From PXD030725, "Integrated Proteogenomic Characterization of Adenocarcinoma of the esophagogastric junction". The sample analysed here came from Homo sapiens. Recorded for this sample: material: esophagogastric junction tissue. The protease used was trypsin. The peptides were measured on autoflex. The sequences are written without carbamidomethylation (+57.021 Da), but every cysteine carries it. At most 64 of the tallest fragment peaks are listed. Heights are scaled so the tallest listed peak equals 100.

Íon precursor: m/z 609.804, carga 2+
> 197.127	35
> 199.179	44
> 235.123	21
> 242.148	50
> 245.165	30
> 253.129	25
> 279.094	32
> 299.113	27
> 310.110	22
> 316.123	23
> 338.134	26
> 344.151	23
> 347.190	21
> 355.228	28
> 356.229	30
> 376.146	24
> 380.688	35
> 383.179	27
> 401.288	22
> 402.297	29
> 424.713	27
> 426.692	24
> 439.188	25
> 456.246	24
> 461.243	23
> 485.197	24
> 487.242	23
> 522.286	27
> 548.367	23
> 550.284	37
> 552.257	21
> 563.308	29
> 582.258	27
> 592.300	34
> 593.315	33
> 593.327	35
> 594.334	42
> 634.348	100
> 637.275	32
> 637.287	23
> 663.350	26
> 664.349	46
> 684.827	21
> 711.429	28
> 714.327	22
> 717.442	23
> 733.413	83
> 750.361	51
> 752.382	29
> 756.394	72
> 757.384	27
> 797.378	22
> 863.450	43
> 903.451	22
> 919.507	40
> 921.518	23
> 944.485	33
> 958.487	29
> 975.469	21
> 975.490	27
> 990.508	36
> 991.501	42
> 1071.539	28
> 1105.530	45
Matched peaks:
  522.286 y4
  593.327 y5 +A
  756.394 y6 +Y
  903.451 y7 +F
  990.508 y8 +S
  1105.530 y9 +N(+0.98)
  487.242 y8-NH3++
Top hit: IN(+0.98)SFYAFEVK [0.90]
Mods: deamidation on N2 | Formula: C59H83N11O17 | Cleavages seen: 6 of 9